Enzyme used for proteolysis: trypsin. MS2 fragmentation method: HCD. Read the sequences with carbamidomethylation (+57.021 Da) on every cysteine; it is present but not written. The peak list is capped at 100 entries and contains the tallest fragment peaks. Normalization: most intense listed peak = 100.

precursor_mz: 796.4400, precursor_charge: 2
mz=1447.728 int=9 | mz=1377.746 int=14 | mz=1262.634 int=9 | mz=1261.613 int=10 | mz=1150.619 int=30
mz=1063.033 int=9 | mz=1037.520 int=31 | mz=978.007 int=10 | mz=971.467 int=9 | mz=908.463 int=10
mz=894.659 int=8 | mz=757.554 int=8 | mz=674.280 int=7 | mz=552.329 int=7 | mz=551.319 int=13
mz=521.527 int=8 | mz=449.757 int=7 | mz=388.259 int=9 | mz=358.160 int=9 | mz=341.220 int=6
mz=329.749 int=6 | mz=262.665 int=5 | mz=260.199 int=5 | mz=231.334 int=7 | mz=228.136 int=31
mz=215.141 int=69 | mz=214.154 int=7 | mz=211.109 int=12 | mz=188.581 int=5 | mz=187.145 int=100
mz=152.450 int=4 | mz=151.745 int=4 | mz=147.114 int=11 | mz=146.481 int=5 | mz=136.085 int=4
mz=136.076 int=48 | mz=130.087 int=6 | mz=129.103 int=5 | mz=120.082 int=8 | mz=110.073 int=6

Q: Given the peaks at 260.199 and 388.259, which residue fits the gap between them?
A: A gap of 128.060 fits glutamine (Q), residue mass 128.059.

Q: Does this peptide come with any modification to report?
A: Yes, specifically deamidation on N7.

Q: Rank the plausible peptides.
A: TIVQLEN[+0.9840]EIYQIK
Certainty: confident

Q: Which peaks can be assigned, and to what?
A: 147.114 [y1] | 260.199 [y2] | 388.259 [y3] | 551.319 [y4] | 908.463 [y7] | 1037.520 [y8] | 1150.619 [y9] | 1377.746 [y11] | 215.141 [b2] | 129.103 [y1-18] | 130.087 [y1-17] | 187.145 [a2] | 228.136 [internal-VQ] | 341.220 [internal-IVQ] | 136.076 [immonium Y]

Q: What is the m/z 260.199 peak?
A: For m/z 260.199, the assignment is y2: the last 2 residues (IK), charge 1+.